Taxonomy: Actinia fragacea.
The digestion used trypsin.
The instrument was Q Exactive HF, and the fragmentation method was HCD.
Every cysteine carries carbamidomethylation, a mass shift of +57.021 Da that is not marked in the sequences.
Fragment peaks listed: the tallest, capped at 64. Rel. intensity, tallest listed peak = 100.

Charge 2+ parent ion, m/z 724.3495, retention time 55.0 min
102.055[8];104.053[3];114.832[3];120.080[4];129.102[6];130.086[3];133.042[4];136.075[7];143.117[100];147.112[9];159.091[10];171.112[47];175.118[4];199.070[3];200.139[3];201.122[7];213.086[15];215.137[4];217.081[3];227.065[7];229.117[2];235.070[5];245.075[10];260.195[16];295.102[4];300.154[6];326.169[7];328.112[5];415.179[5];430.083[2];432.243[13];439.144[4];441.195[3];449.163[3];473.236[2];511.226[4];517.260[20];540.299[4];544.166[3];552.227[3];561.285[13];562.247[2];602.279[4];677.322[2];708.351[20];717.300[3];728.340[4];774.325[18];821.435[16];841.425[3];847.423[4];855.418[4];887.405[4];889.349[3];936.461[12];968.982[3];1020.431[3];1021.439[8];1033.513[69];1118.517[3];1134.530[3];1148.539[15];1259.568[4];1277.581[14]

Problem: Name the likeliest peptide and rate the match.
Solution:
1) GIEDPDLFEGDIK [99%]

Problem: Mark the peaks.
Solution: {"E immonium": 102.055, "F immonium": 120.080, "y1-18": 129.102, "y1-17": 130.086, "a2": 143.117, "y1": 147.112, "b2": 171.112, "int. DL-28": 201.122, "int. DP": 213.086, "int. ED-28": 217.081, "int. ED-18": 227.065, "int. DL": 229.117, "int. ED": 245.075, "y2": 260.195, "b3": 300.154, "int. PDL": 326.169, "int. DPD": 328.112, "b4": 415.179, "y4": 432.243, "int. DPDL": 441.195, "int. FEGD": 449.163, "int. PDLF": 473.236, "y9^2": 517.260, "y5": 561.285, "int. PDLFE": 602.279, "y6": 708.351, "y7": 821.435, "b8": 887.405, "y8": 936.461, "y9": 1033.513, "y10": 1148.539, "y11-18": 1259.568, "y11": 1277.581}